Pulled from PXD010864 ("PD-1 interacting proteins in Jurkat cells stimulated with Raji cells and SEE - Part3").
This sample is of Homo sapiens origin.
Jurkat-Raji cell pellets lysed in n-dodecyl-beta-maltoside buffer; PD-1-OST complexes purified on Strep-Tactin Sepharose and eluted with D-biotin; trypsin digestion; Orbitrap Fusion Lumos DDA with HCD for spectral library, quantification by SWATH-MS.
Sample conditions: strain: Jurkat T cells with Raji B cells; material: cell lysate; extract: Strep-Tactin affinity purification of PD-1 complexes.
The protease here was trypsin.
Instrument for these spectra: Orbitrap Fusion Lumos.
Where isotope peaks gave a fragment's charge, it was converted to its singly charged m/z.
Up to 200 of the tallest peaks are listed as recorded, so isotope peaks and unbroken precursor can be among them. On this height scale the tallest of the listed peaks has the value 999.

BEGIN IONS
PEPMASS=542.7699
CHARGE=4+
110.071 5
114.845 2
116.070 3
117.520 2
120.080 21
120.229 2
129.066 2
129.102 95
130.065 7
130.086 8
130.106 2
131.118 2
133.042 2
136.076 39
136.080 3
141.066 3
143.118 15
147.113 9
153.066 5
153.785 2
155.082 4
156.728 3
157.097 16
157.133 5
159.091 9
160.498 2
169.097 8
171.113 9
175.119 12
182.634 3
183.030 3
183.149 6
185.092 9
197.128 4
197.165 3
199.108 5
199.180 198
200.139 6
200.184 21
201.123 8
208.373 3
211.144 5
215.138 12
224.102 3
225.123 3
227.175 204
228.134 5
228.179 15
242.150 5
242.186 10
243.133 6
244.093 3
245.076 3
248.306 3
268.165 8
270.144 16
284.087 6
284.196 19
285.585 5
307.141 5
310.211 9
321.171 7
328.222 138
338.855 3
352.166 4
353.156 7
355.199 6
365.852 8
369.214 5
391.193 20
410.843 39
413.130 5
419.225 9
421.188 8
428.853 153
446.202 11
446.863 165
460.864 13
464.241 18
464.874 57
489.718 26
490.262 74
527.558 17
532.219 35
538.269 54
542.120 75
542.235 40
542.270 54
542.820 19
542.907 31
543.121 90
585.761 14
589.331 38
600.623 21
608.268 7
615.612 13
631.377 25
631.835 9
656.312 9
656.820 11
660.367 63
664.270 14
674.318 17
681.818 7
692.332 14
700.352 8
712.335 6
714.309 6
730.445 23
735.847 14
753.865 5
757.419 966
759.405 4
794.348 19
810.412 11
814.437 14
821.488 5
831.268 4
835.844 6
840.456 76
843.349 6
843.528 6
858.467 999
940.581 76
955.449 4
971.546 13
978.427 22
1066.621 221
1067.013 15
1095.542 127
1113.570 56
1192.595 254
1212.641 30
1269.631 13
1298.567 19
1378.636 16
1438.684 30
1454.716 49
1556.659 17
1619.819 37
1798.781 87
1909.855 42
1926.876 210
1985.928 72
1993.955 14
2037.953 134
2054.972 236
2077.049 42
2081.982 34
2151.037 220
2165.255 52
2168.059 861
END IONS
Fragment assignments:
129.102	y1-18
130.086	y1-17
130.106	y1-18+i
133.042	Imm-C(cam)
147.113	y1
242.186	b2
307.141	y2
421.188	y3
532.219	y4-17
538.269	precursor-18(4+)
585.761	y9(2+)
664.270	y5
714.309	y11(2+)
810.412	b13(2+)
831.268	y6
843.349	y13(2+)
1298.567	y10
1556.659	y12
1619.819	b13
1798.781	y14
1909.855	y15-17
1926.876	y15
2037.953	y16-17
2054.972	y16
2168.059	precursor
Putative peptide: LKKLEEEQIILEDQNC[Carbamidomethyl]K with a calcium ion in place of two protons (+37.947 Da) (unlocalised) (prob. 0.40)